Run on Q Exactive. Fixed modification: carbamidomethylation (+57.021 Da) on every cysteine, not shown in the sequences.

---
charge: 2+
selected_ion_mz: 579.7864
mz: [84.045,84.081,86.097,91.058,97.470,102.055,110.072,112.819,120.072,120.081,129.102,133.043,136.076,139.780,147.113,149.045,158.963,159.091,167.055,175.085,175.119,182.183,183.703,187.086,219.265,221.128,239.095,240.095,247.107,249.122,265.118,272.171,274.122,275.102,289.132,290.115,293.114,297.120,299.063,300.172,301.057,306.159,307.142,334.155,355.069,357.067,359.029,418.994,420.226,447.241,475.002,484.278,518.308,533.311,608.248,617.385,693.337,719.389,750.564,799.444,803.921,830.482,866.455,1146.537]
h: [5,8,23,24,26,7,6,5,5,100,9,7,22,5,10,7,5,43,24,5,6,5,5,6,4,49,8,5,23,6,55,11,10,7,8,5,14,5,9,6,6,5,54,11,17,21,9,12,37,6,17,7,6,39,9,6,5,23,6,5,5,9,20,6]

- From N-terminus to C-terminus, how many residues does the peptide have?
  8 residues long.

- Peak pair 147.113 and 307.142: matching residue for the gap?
  That is a gap of 160.029, so it matches cysteine (C) with carbamidomethylation (residue mass 160.031).

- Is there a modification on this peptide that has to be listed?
  Negative.

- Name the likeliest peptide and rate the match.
  EYFWLLCK, probability 0.99

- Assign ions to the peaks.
  Imm-E-H2O 84.045, Imm-K-NH3 84.081, Imm-L/I 86.097, a(1) 102.055, Imm-F 120.081, y(1)-H2O 129.102, Imm-C(cam) 133.043, Imm-Y 136.076, y(1) 147.113, Imm-W 159.091, a(2) 265.118, int. WL-CO 272.171, int. LC 274.122, b(2)-H2O 275.102, y(2)-H2O 289.132, y(2)-NH3 290.115, b(2) 293.114, int. WL 300.172, int. FW-CO 306.159, y(2) 307.142, int. FW 334.155, y(3) 420.226, int. FWL 447.241, y(4) 533.311, b(4)-H2O 608.248, y(5) 719.389, y(6) 866.455

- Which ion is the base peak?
  The peak at m/z 120.081 is assigned to Imm-F, which represents the immonium ion of phenylalanine.